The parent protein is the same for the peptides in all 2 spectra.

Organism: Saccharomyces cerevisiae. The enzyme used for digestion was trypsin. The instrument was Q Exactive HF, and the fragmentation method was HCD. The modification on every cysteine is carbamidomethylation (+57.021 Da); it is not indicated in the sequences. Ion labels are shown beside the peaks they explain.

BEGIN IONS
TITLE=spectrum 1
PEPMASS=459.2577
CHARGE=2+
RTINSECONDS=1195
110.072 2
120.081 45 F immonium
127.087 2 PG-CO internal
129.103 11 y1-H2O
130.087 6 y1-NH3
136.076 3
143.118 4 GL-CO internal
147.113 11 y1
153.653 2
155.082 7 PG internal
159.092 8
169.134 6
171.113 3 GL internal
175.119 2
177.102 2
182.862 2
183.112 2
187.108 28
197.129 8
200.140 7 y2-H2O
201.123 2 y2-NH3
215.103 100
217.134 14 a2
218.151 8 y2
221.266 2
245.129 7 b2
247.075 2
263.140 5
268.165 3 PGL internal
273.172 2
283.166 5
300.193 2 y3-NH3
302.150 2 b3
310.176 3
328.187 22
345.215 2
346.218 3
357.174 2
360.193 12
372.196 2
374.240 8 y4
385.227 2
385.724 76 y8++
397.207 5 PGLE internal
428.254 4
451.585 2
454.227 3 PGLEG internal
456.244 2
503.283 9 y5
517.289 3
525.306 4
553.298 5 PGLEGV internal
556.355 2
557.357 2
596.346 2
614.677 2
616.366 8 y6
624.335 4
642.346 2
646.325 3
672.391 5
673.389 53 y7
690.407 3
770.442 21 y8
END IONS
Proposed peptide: FPGLEGVAK - 0.99

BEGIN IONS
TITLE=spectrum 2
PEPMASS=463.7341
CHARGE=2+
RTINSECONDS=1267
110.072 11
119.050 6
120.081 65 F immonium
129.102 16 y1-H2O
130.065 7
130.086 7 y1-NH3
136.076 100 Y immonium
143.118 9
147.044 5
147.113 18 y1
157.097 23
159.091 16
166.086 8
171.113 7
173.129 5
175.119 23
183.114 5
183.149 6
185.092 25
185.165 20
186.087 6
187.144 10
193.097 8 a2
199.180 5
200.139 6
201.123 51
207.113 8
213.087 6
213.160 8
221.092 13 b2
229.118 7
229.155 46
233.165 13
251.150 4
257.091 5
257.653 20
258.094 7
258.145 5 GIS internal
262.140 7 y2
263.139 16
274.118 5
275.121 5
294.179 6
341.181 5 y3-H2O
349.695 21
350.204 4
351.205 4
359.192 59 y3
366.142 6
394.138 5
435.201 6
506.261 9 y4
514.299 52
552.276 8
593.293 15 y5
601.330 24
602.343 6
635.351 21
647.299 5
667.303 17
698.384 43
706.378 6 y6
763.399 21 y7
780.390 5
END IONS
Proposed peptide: YGISFPDK - 0.99

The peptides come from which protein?
Threonine--tRNA ligase, cytoplasmic (THS1, P04801).

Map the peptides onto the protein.
FPGLEGVAK (205-213), YGISFPDK (305-312).

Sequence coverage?
2% (17 of 734 residues).